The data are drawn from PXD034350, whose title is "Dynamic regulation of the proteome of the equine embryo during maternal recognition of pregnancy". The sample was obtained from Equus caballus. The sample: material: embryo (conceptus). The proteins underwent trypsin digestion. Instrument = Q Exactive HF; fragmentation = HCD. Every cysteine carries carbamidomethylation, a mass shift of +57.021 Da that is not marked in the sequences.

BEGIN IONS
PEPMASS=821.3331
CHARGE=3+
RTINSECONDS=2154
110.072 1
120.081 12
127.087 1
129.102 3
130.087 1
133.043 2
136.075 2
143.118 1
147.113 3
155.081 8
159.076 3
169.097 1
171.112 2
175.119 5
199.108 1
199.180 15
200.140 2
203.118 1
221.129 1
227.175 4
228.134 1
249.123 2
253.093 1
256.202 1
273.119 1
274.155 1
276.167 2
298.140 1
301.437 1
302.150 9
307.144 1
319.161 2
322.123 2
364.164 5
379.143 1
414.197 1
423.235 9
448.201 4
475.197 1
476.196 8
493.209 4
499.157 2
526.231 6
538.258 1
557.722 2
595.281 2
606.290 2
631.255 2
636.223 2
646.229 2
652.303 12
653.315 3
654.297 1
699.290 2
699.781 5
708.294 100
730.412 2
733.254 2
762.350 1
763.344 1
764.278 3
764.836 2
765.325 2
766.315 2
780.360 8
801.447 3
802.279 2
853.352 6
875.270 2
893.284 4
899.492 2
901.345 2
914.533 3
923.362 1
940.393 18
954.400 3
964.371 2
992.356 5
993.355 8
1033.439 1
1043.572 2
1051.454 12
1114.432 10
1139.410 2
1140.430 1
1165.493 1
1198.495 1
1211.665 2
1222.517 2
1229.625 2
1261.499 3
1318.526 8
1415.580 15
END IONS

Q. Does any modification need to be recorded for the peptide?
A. None.

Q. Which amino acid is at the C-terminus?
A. Residue: lysine (K).

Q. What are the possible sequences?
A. MDHDFSCVFTGNPTSCIEGCK (confidence 99%)

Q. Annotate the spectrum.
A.
| m/z | ion |
|---|---|
| 110.072 | immonium H |
| 120.081 | immonium F |
| 129.102 | y1-H2O |
| 130.087 | y1-NH3 |
| 133.043 | immonium C(cam) |
| 147.113 | y1 |
| 307.144 | y2 |
| 364.164 | y3 |
| 475.197 | y4-H2O |
| 493.209 | y4 |
| 499.157 | b4 |
| 526.231 | y9(2+) |
| 606.290 | y5 |
| 646.229 | b5 |
| 733.254 | b6 |
| 766.315 | y6 |
| 853.352 | y7 |
| 875.270 | b7-H2O |
| 893.284 | b7 |
| 954.400 | y8 |
| 992.356 | b8 |
| 1033.439 | y9-H2O |
| 1051.454 | y9 |
| 1165.493 | y10 |
| 1222.517 | y11 |

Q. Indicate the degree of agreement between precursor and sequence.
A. The computed m/z is 821.3342; the error is therefore -1.3 ppm.

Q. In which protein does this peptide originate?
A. Uncharacterized protein (A0A3Q2LU78), residues 91 to 111 (shared; other genes: 7).

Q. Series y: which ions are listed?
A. y1, y2, y3, y4, y5, y6, y7, y8, y9, y10 and y11.

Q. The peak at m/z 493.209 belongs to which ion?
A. The ion y4 accounts for m/z 493.209: the last 4 residues (EGCK), charge 1+.